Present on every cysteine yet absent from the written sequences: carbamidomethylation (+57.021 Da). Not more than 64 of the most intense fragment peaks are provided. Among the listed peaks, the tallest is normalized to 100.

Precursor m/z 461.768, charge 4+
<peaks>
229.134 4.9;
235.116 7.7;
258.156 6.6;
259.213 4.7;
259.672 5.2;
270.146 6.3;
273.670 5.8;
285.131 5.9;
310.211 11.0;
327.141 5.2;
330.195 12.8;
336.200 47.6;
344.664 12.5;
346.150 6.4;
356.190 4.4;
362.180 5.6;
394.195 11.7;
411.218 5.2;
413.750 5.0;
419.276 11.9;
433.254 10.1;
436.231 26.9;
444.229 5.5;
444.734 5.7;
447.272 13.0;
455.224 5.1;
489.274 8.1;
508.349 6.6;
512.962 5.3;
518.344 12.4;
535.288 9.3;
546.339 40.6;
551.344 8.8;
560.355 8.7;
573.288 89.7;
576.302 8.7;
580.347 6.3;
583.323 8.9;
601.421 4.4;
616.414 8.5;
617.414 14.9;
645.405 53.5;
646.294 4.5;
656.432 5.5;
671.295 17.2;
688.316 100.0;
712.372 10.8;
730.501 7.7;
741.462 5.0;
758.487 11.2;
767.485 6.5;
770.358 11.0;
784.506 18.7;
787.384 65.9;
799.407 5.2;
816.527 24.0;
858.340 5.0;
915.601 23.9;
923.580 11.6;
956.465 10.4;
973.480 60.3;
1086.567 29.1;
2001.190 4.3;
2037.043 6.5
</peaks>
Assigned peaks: 645.405 y5, 758.487 y6, 688.316 b6, 344.664 b6(2+), 1086.567 b10, 258.156 y4-NH3(2+), 741.462 y6-NH3, 671.295 b6-NH3
Sequence: MRPDTSSVLVLLLMLR
Match confidence: 0.50
Alternative assignments: MRPDTSVSLVLLLMLR (prob. 0.05)
The peaks leave doubt about the order of one residue pair.

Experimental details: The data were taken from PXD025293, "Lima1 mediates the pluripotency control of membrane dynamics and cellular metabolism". Taxon: Mus musculus. Sample details: treatment: proximity-dependent biotinylation of Lima1 interactors; extract: anti-biotin antibody enrichment of biotinylated peptides. Peptides were generated by digestion with trypsin. Recorded on timsTOF Pro. Note that fragments of known charge are reported as if singly charged.